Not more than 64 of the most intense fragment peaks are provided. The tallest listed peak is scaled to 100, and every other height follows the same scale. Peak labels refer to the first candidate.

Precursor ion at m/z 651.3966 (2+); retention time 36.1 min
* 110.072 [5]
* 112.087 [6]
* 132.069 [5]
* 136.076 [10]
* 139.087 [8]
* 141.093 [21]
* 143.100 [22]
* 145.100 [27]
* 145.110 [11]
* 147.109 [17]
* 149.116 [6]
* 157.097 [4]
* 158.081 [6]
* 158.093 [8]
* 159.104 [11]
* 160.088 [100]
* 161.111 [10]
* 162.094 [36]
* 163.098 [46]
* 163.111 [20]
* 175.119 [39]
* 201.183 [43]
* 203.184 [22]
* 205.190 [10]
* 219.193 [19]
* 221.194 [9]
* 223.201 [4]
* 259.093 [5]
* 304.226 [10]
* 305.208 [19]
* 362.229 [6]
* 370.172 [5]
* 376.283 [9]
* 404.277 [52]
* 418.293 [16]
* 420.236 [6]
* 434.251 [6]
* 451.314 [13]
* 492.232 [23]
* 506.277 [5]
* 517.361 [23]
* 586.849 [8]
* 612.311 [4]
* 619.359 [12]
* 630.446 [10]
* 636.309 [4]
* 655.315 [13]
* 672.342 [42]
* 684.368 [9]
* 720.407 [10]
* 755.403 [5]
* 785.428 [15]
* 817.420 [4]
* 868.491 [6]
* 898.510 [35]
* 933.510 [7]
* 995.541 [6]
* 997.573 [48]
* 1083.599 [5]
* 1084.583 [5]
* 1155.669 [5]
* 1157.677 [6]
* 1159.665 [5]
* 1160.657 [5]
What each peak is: 404.277 b1+, 672.342 y6+, 175.119 y1+, 898.510 y8+, 517.361 b2+, 785.428 y7+, 655.315 y6-NH3+, 630.446 b3+, 376.283 a1+, 158.093 y1-NH3+, 112.087 immonium R-NH3, 370.172 int. PTGN
Peptide: [+304.2054]-VLLPTGNQR
Confidence in the match: 95%
PTMs: an iTRAQ 8-plex tag on the N-terminus
Elemental formula: C50[13C]7H100N17[15N]O16
Calculated monoisotopic mass: 1300.7770 Da
Precursor mass error: +1.3 ppm
Matched intensity: 26%
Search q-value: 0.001
Protein: Smoothelin (SMTN, P53814)
Location: 477-485
Species: Homo sapiens
Measured neutral mass: 1300.779 Da

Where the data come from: This sample is of Homo sapiens origin. Conditions of this sample: material: uterosacral ligament connective tissue. The digesting enzyme was trypsin. Acquisition was done on Q Exactive.